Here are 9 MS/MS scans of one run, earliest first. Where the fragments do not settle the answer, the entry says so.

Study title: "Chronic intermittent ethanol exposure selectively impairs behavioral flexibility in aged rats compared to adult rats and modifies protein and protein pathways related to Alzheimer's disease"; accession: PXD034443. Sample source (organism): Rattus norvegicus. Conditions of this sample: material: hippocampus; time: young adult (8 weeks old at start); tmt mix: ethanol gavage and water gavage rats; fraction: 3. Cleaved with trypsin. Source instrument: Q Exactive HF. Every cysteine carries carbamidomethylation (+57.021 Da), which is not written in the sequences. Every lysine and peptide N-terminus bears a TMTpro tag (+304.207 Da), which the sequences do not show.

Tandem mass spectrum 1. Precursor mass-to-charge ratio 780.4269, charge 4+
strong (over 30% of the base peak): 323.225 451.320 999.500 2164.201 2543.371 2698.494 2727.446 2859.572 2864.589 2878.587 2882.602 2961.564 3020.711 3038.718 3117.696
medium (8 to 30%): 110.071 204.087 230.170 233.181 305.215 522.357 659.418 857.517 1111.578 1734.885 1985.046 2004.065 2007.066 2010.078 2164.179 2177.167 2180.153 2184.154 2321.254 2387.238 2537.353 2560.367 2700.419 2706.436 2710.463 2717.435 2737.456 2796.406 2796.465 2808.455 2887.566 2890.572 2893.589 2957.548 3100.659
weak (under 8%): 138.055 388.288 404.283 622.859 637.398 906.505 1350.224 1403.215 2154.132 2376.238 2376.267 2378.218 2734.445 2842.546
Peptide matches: no reliable match

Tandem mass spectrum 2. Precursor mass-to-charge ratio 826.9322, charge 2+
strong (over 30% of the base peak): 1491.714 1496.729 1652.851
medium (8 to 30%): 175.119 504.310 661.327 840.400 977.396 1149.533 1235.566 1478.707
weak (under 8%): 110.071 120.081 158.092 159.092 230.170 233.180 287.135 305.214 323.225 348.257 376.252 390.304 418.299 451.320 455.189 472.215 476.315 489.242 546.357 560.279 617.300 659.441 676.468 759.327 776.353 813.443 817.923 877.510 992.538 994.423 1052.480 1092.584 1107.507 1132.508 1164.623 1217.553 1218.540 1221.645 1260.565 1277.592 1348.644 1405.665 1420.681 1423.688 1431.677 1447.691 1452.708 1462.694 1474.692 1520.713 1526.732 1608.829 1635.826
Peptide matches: no reliable match

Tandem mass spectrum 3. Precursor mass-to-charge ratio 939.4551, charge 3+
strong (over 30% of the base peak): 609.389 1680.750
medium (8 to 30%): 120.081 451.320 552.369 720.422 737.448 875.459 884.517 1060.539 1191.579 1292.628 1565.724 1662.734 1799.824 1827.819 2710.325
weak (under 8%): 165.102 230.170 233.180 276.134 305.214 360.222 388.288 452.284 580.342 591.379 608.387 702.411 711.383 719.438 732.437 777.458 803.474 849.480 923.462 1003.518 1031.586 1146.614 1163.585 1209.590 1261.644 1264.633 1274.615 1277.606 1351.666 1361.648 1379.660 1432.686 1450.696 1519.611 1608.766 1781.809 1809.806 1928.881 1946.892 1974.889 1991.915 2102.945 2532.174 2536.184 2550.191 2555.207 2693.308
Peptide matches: unknown

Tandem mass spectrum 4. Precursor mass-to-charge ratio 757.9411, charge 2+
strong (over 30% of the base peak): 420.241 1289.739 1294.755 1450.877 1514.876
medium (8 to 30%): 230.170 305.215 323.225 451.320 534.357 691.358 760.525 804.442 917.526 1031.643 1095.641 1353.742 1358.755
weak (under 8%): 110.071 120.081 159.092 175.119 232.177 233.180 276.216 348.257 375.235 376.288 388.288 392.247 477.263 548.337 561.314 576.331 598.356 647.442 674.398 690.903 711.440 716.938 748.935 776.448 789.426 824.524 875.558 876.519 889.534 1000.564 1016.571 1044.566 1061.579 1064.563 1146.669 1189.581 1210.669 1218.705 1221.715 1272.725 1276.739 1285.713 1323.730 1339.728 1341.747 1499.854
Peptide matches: no confident match

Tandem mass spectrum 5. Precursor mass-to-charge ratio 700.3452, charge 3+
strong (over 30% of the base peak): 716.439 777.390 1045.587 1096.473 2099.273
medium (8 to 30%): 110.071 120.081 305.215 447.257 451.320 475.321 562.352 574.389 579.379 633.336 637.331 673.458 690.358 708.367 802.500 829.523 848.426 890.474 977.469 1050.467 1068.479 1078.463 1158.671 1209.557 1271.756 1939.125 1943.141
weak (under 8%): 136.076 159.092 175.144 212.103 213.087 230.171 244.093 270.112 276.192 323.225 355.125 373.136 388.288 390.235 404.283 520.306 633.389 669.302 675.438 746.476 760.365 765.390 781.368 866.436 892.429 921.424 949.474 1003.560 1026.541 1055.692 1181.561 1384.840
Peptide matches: unassigned

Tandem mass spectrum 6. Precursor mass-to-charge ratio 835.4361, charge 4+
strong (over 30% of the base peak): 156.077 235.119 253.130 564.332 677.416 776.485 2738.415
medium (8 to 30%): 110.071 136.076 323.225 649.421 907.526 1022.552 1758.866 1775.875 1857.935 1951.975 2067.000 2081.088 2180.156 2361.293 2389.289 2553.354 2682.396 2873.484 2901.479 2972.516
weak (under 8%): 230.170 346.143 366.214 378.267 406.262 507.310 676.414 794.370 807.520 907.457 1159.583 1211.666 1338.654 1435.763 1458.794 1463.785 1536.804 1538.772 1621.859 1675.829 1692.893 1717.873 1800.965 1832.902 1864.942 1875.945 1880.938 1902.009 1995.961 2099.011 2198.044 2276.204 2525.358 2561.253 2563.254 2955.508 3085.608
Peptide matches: none found

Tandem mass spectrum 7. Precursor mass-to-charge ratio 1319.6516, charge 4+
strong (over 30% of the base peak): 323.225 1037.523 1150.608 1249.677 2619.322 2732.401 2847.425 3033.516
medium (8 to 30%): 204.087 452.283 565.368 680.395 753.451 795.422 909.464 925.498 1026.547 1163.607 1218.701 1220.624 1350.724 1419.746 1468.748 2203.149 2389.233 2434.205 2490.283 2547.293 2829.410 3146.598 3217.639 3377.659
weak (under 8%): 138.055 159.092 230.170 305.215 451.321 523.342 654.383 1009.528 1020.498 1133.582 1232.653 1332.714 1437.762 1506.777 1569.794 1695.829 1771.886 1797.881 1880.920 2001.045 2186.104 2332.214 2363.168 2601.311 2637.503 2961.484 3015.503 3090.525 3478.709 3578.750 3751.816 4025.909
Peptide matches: no confident match

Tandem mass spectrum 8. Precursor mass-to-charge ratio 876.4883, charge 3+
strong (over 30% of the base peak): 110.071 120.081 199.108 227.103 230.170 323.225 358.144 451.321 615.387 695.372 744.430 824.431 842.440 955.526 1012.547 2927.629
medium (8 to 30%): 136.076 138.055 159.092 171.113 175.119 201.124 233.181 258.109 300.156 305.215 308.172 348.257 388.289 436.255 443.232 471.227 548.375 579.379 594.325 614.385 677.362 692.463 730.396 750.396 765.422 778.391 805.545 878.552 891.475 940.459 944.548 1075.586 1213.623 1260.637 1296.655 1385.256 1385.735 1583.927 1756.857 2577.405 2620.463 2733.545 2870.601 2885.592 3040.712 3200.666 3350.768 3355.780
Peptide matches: no confident match

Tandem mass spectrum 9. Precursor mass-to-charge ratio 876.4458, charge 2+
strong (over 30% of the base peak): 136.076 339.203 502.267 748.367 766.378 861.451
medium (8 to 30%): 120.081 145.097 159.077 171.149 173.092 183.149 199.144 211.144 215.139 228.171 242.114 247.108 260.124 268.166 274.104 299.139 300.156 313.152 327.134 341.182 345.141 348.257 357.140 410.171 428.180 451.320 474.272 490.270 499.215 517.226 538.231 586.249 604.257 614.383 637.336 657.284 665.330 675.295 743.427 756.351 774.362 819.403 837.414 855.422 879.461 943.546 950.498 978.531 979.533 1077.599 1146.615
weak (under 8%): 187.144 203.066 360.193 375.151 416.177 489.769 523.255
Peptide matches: no reliable match